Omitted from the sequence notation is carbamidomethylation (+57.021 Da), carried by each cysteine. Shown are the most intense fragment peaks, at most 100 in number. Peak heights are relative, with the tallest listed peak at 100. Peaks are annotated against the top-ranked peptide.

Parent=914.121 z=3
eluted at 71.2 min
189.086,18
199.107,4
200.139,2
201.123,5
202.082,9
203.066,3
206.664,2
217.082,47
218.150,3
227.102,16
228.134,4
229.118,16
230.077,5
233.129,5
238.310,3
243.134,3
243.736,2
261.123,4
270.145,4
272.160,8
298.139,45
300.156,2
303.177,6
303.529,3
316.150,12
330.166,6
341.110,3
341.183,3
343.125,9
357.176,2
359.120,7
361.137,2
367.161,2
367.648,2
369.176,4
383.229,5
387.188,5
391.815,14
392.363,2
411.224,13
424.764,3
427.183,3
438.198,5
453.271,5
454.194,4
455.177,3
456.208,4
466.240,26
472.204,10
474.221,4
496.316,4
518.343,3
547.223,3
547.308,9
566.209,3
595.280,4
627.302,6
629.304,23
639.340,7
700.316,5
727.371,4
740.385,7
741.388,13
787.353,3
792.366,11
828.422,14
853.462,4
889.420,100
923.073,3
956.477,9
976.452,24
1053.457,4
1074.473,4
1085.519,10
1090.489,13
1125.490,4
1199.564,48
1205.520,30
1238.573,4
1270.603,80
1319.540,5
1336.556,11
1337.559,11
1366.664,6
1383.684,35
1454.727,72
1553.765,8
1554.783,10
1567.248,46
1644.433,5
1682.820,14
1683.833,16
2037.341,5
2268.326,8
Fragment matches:
* 1270.603 = y12
* 1454.727 = y14
* 1199.564 = y11
* 298.139 = IDS-18 internal
* 1383.684 = y13
* 1683.833 = y16 isotope
* 828.422 = y8
* 1682.820 = y16
* 741.388 = y7
* 316.150 = IDS internal
* 1085.519 = y10
* 472.204 = IEDN internal
* 547.308 = y5
* 956.477 = y9
* 272.160 = b3
* 359.120 = EDN internal
* 1366.664 = y13-17
* 201.123 = y2-17
* 387.188 = b4
* 474.221 = b5
* 456.208 = b5-18
* 369.176 = b4-18
* 218.150 = y2
* 341.110 = EDN-18 internal
* 357.176 = NIE internal
* 300.156 = AID internal
* 200.139 = y2-18
Best candidate: SAIDSIEDNIEVALANEQSGHSELAK (prob. 90%)
Modified residues: none
Monoisotopic mass: 2739.3199 Da
Organism: Schistosoma mansoni
Neutral mass: 2739.341 Da
Order not fixed by the main ion series: S1-I3, I6-I10, E11-V12, G20-H21, S22-L24, A25-K26
Apparently also in the isolation window: SEIPEALLDSNSFMDNSPYYYQR/3 at m/z 913.75, with b2 217.082, y2 303.177, b3 330.166, y3 466.240, b6 627.302, y4 629.304, b7 740.385, y5 792.366, b8 853.462, y6 889.420, y7 976.452, y8 1090.489, y9 1205.520, y10 1336.556

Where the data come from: This one is from Schistosoma mansoni. Conditions of this sample: material: esophageal fragment; time: adult, 45 days after mouse infection. Peptides were produced with trypsin as the protease.